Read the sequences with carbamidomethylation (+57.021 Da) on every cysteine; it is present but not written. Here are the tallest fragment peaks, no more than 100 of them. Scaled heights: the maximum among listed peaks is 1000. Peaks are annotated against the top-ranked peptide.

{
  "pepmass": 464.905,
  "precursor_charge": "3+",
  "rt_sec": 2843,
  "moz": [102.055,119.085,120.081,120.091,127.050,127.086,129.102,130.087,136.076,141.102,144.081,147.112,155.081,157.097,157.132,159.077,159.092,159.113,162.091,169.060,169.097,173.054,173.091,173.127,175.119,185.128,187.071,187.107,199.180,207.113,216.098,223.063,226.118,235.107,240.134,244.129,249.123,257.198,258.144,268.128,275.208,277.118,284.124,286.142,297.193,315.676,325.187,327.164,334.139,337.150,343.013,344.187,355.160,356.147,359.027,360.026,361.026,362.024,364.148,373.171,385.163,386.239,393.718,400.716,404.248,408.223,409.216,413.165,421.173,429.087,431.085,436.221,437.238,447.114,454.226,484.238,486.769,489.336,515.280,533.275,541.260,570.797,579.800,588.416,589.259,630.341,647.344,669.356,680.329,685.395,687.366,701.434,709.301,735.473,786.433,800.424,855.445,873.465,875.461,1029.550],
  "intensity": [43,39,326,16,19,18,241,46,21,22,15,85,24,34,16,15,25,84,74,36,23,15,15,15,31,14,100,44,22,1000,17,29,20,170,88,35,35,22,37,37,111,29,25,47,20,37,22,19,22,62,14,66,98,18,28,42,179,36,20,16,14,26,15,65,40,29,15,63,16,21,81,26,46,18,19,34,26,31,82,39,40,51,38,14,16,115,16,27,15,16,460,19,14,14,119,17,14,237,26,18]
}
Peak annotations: imm. E (102.06), imm. F (120.08), internal GP-CO (127.09), y1-H2O (129.10), y1-NH3 (130.09), y1 (147.11), internal GP (155.08), internal GV (157.10), internal EG-CO (159.08), internal VS-CO (159.11), internal EG-H2O (169.06), internal VS-H2O (169.10), internal EG (187.07), internal VS (187.11), a2 (207.11), internal GVS-H2O (226.12), b2 (235.11), internal GVS (244.13), internal FE-CO (249.12), y2-H2O (257.20), y4-H2O^2 (258.14), y2 (275.21), internal FE (277.12), internal GPE (284.12), y5^2 (315.68), internal FEG (334.14), y6^2 (344.19), internal PEE (356.15), b3 (364.15), internal EGVS (373.17), y3-H2O (386.24), y7^2 (393.72), y3 (404.25), internal GPEE (413.17), b4 (421.17), y8^2 (437.24), internal PEEK (484.24), y9^2 (486.77), y10^2 (515.28), y11-H2O^2 (570.80), y11^2 (579.80), b6-H2O (589.26), y5 (630.34), y6-H2O (669.36), y6 (687.37), y7 (786.43), y8-H2O (855.45), y8 (873.47), y10 (1029.55)
Putative peptide: SFEGVSVGPEEKK
Certainty: near certain, 99%
Monoisotopic mass: 1391.6933 Da
Bonds covered: 10 of 12
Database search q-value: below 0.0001
Protein: Acyl-CoA dehydrogenase (BATR1942_02810, A0ABM5LUK9)
Position in protein: 209-221
Species: Bacillus atrophaeus
Residues whose order the peaks leave open: S1-F2, P9-E10

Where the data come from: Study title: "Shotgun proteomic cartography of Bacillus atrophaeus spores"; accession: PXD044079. This sample is of Bacillus atrophaeus ATCC 9372 origin. Recorded for this sample: strain: ATCC 9372; material: spores; extract: SDS-PAGE single band, trypsin digest. The digestion used trypsin. MS used: Q Exactive HF.